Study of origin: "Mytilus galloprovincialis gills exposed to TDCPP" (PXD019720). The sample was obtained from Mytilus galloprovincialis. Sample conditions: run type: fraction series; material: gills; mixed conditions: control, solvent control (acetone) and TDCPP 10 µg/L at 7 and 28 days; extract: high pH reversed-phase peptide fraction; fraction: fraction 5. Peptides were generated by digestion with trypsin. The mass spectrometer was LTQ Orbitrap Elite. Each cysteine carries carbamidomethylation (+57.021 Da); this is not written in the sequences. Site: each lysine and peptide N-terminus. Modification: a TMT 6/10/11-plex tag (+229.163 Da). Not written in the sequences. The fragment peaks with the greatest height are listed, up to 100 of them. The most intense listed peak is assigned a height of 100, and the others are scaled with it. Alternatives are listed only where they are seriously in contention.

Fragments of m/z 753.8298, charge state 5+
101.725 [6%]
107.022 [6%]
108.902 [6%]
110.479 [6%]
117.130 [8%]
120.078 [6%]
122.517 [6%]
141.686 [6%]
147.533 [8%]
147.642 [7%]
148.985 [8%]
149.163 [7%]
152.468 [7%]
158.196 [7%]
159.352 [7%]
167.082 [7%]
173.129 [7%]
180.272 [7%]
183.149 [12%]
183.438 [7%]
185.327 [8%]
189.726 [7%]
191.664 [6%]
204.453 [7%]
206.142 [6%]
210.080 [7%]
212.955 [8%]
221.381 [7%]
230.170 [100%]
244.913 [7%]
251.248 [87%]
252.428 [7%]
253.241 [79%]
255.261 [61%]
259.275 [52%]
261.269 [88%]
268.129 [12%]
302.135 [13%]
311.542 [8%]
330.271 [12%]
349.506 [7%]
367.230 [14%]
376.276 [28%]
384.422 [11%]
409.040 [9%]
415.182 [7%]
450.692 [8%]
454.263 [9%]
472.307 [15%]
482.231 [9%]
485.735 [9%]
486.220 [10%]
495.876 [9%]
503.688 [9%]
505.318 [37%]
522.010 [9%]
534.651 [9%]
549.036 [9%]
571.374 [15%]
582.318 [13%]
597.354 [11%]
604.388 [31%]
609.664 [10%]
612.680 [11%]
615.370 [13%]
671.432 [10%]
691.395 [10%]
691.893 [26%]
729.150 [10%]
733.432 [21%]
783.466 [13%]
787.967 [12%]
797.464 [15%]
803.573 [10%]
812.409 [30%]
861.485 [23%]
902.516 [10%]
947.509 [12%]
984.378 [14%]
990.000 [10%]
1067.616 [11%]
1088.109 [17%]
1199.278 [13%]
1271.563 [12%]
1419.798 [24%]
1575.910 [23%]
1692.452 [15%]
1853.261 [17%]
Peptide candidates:
1) HSQTEVKNPLPSTEAINLEKQEVEK | 90%
PTMs: only the fixed ones; Formula: C154[13C]16H282N38[15N]4O52; Calculated mass: 3764.1131 Da; Bond coverage: 11 of 24; Measured neutral mass: 3764.113 Da
Explained peaks:
230.170 tag ion
505.318 y2+
604.388 y3+
812.409 b5+
376.276 y1+
691.893 b8++
1575.910 b10-NH3+
861.485 y5+
733.432 y4+
367.230 b1+
582.318 b3+
787.967 y9++
454.263 b2+